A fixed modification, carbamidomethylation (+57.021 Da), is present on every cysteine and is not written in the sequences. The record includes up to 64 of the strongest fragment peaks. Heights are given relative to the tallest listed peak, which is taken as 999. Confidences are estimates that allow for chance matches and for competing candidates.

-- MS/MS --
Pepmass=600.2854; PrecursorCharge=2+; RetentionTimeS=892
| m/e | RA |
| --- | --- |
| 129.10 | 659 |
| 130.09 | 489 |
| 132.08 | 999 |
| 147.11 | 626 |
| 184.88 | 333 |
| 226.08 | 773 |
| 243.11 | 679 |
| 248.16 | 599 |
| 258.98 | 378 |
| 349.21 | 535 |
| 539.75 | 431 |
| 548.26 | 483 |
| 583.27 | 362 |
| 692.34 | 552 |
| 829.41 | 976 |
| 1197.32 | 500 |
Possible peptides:
1. NQQHDVETTK [confident, 99%]
Mods: none
Chemical formula: C48H78N16O20
Theoretical neutral mass: 1198.5578 Da
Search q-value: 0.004
What each peak is: {"y1": 147.11, "y2": 248.16, "y3": 349.21, "y6": 692.34, "y7": 829.41, "b2": 243.11, "y1-H2O": 129.10, "y1-NH3": 130.09, "b2-NH3": 226.08}

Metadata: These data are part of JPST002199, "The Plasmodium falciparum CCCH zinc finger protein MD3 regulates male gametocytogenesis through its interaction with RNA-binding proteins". The study asks how the CCCH zinc finger protein MD3 controls male gametocyte development in Plasmodium falciparum. Proximity labelling (BioID) of MD3 in gametocytes, followed by mass spectrometry of the biotinylated proteins, was used to map its interaction network. Recorded for this sample: organism: Plasmodium falciparum. The peptides result from digestion with trypsin. Fragmentation was done with HCD.